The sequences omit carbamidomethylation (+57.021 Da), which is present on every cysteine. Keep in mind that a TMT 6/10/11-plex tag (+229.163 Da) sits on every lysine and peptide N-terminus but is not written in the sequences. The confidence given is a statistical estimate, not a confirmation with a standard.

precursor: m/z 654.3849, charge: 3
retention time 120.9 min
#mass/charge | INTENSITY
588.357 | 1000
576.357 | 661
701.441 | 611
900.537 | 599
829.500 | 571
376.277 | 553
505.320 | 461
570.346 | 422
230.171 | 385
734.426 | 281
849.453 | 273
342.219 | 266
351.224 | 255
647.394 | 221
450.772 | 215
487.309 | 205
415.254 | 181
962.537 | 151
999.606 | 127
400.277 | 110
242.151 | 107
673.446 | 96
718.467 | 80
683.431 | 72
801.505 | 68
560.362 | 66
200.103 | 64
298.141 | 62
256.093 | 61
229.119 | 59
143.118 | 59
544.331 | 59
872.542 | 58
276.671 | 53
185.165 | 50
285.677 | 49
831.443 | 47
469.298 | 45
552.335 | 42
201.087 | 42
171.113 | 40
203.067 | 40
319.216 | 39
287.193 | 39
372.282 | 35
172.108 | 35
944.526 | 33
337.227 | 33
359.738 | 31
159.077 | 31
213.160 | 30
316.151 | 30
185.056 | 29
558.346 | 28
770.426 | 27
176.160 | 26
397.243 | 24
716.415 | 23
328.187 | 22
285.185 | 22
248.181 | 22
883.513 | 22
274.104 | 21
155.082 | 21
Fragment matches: 588.357 [b_4], 576.357 [y_3], 701.441 [b_5], 900.537 [b_7], 829.500 [b_6], 376.277 [y_1], 505.320 [y_2], 570.346 [b_4-H2O], 230.171 [intact tag], 734.426 [y_5], 849.453 [y_6], 647.394 [y_4], 487.309 [b_3], 415.254 [int LSTL], 962.537 [y_7], 999.606 [b_8], 400.277 [b_2], 242.151 [int LQ], 673.446 [a_5], 683.431 [b_5-H2O], 801.505 [a_6], 560.362 [a_4], 200.103 [int QA], 298.141 [int LDS-H2O], 256.093 [int DSA-H2O], 229.119 [int LD], 143.118 [int AV-CO], 872.542 [a_7], 185.165 [int VL-CO], 831.443 [y_6-H2O], 469.298 [b_3-H2O], 201.087 [int AE], 171.113 [int AV], 203.067 [int DS], 287.193 [b_1], 372.282 [a_2], 172.108 [int QA-CO], 944.526 [y_7-H2O], 159.077 [int SA], 213.160 [int VL], 316.151 [int LDS], 185.056 [int DS-H2O], 558.346 [y_3-H2O], 716.415 [y_5-H2O], 328.187 [int VLD], 883.513 [b_7-NH3], 274.104 [int DSA]
Best candidate: GLSTLQAVLDSAAEK
P(correct): 99%
Alternatives: none found
PTMs: only the fixed ones | Protein's organism: Mus musculus | Neutral mass: 1960.133 Da

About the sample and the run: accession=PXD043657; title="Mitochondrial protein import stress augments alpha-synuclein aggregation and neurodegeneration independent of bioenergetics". The sample originates from Mus musculus. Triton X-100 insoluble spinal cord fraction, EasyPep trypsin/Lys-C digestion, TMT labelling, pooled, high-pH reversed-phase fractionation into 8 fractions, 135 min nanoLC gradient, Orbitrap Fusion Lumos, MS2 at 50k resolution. Conditions of this sample: material: spinal cord, Triton X-100 insoluble fraction; extract: 0.5% Triton X-100 insoluble fraction. Digestion enzyme: trypsin. Instrument of acquisition: Orbitrap Fusion Lumos.